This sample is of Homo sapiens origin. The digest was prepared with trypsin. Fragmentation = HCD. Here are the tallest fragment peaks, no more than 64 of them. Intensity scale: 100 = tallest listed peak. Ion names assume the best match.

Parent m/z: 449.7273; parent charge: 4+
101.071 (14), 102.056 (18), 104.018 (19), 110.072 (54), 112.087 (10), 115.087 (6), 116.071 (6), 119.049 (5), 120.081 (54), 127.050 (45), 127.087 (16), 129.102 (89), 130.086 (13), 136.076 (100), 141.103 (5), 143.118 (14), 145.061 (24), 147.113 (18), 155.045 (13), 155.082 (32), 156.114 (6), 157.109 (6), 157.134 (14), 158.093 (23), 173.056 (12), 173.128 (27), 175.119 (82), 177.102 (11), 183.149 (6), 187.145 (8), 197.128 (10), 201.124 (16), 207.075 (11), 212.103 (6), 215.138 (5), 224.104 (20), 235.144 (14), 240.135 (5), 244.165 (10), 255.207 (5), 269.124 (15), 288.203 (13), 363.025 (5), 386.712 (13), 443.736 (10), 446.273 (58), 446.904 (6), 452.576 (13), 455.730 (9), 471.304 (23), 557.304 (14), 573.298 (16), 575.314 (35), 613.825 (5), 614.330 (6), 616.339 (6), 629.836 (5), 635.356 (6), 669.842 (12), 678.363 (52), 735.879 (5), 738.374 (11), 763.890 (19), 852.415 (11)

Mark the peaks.
y1 +R = 175.119, y2 +L = 288.203, y4 +GT = 446.273, y5 +E = 575.314, y6 +Y = 738.374, y7 +N = 852.415, y9^2 +RH = 573.298, y10^2 +L = 629.836, y11^2 +P = 678.363, y11^3 = 452.576, y13^2 +GN = 763.890, b2 +DG = 173.056, y1-H2O = 157.109, y1-NH3 = 158.093, y5-H2O = 557.304, y11-NH3^2 = 669.842, b2-H2O = 155.045, a2 = 145.061, int. GP-CO = 127.087, int. GP = 155.082, int. TL-CO = 187.145, int. TL-H2O = 197.128, int. NP = 212.103, int. TL = 215.138, int. PGN = 269.124, imm. E = 102.056, imm. H = 110.072, imm. R-NH3 = 112.087, imm. Y = 136.076

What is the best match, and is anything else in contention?
#1 DGPGNPLRHNYEGTLR: high, 99%

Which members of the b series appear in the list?
b2.

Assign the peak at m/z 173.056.
Identity of m/z 173.056: b2 - the first 2 residues (DG), charge 1+.